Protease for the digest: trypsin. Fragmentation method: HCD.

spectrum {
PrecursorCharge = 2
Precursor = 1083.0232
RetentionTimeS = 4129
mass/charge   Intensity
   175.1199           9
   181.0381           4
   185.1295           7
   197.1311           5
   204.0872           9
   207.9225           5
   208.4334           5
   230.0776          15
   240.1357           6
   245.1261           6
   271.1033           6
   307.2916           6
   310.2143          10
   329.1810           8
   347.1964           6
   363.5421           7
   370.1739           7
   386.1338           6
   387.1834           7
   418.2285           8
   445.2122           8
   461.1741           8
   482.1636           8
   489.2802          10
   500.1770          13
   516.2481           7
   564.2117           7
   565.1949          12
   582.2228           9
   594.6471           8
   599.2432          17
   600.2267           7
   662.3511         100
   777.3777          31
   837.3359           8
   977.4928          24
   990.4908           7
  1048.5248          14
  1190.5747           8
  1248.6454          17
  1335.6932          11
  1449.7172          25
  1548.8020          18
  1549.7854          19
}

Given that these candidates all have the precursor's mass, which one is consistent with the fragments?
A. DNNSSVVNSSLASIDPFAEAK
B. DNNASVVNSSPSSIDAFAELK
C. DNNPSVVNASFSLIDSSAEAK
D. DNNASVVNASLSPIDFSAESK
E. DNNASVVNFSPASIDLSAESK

DNNSSVVNSSLASIDPFAEAK, option A. b and y ions matched in the spectrum: 11 for A, 1 for B, 3 for C, 1 for D and 1 for E.

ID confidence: confident
Fragment matches: y3+ (347.1964), y4+ (418.2285), y6+ (662.3511), y7+ (777.3777), y9+ (977.4928), y10+ (1048.5248), y12+ (1248.6454), y13+ (1335.6932), y14+ (1449.7172), y15+ (1548.8020), b2+ (230.0776), y3-H2O+ (329.1810), y10-NH3++ (516.2481), b5-H2O+ (500.1770), b6-H2O+ (599.2432), b6-NH3+ (600.2267), LA internal (185.1295), PF internal (245.1261)